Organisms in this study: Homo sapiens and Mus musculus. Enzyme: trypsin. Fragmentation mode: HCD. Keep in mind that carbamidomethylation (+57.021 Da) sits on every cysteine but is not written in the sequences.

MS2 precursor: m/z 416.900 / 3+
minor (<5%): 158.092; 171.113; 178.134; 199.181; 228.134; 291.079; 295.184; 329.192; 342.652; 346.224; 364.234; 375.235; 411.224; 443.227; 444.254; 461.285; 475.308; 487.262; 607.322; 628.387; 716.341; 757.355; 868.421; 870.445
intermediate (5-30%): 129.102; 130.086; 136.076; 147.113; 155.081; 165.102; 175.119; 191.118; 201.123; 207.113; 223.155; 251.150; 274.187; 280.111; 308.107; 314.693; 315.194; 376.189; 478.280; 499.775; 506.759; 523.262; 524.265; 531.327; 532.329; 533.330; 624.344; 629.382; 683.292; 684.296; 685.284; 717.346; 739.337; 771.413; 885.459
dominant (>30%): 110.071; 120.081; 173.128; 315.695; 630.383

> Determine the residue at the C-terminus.
K, lysine.

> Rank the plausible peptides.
{"HILNFYRTGK": "very strong"}

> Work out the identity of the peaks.
  110.071 Imm-H
  120.081 Imm-F
  129.102 y_1-H2O+
  130.086 y_1-NH3+
  136.076 Imm-Y
  147.113 y_1+
  223.155 a_2+
  251.150 b_2+
  346.224 b_3-H2O+
  364.234 b_3+
  411.224 precursor-NH3+++
  443.227 y_7++
  444.254 y_4-NH3+
  461.285 y_4+
  478.280 b_4+
  499.775 y_8++
  607.322 y_5-NH3+
  624.344 y_5+
  771.413 y_6+
  868.421 y_7-NH3+
  885.459 y_7+

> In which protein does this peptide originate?
A-type voltage-gated potassium channel KCND2 (KCND2, Q9NZV8, Homo sapiens), residues 94 to 103; it is shared, with other genes numbering 1.

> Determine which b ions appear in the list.
b2, b3 and b4.

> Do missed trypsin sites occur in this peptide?
1 found, after R7.

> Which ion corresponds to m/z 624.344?
Assignment for m/z 624.344: y_5+, i.e. the last 5 residues (YRTGK), charge 1+.